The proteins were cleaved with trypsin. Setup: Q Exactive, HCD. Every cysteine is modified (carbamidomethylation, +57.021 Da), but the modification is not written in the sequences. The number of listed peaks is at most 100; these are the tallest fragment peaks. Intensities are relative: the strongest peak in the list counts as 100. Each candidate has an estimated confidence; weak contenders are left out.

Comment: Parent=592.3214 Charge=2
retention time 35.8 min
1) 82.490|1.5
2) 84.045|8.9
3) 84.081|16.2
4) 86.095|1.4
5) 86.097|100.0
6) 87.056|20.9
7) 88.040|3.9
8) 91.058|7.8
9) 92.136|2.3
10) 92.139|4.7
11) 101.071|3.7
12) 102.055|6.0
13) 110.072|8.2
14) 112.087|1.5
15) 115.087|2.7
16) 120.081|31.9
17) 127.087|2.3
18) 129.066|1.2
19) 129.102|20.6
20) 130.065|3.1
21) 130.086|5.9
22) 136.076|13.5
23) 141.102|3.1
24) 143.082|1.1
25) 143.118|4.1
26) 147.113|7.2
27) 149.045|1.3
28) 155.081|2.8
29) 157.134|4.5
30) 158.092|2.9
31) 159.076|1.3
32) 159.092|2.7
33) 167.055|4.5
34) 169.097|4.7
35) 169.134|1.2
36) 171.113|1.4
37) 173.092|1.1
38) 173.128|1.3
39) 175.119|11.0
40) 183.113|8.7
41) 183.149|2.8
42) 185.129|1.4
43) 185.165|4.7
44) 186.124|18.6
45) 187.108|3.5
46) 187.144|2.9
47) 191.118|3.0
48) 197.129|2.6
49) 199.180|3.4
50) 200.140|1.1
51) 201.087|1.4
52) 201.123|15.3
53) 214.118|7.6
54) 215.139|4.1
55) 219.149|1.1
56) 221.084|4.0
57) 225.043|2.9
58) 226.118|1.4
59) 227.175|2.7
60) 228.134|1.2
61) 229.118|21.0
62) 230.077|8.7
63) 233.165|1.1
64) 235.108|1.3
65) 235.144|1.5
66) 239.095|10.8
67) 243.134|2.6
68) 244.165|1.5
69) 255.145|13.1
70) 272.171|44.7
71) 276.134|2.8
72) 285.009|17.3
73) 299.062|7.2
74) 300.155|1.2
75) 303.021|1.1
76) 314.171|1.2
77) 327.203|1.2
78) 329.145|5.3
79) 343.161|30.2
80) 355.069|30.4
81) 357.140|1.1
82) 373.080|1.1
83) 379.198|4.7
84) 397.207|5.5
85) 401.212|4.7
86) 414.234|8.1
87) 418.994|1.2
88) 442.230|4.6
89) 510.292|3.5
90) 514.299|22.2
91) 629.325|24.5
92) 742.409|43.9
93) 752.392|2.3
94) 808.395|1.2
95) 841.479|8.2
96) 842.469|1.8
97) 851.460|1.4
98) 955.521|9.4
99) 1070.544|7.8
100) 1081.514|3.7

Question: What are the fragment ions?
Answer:
  84.045 imm(E-H2O)
  86.097 imm(L/I)
  87.056 imm(N)
  88.040 imm(D)
  102.055 imm(E)
  112.087 imm(R-NH3)
  158.092 y1-NH3
  175.119 y1
  186.124 int. NV-CO
  201.123 a2
  214.118 int. NV
  215.139 int. LE-CO
  229.118 b2
  230.077 int. DN
  243.134 int. LE
  255.145 y2-NH3
  272.171 y2
  327.203 int. NVL
  329.145 int. DNV
  343.161 b3
  401.212 y3
  414.234 a4
  442.230 b4
  514.299 y4
  629.325 y5
  742.409 y6
  841.479 y7
  955.521 y8
  1070.544 y9

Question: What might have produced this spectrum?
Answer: LDNVLDLEPR
Confidence: 99%
Not ruled out: none